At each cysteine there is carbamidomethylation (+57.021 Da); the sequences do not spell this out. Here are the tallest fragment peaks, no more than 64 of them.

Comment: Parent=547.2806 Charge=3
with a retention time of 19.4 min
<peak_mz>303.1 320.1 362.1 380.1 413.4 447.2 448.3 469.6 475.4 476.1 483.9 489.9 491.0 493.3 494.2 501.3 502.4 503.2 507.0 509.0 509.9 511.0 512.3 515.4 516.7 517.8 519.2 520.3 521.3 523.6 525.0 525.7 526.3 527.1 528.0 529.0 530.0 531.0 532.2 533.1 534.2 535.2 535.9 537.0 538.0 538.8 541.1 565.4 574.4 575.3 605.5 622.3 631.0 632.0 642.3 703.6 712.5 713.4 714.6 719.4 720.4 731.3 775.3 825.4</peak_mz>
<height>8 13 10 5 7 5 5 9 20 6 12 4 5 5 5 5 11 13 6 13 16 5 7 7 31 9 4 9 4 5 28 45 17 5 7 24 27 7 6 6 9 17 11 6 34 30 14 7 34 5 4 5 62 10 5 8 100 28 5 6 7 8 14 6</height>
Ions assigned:
303.1 → y2 +KR
447.2 → y4 +SG
534.2 → y5 +S
775.3 → y7 +KL
509.9 → y9^2+ +NE
574.4 → y10^2+ +E
631.0 → y11^2+ +L
712.5 → y12^2+ +Y
380.1 → b3 +DTY
493.3 → b4 +L
622.3 → b5 +E
362.1 → b3-18
475.4 → y12^3+ or b4-18
Possible peptides:
1. DTYLENEKLSSGKR (very high)
Modifications: none | Elemental formula: C69H114N20O26 | Monoisotopic mass: 1638.8213 Da | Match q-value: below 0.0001 | Source protein: Dolichyl-diphosphooligosaccharide--protein glycosyltransferase subunit 1 (Rpn1, Q91YQ5) | Position in protein: 581-594 | Species: Mus musculus | Precursor neutral mass: 1638.820 Da | Order taken from the database: D1-T2, N6-E7, K8-L9, S11-G12, K13-R14

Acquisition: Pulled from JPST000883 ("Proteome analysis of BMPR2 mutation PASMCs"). Organism of origin: Mus musculus. Proteomic LC-MS/MS on an Orbitrap Fusion with CID fragmentation. Conditions of this sample: material: pulmonary artery smooth muscle cells; genotype: BMPR2 mutant, PERK conditional knockout; treatment: hypoxia. Digested with trypsin. Note that the instrument was Orbitrap Fusion ETD. MS2 resolution: low (0.5 m/z tolerance).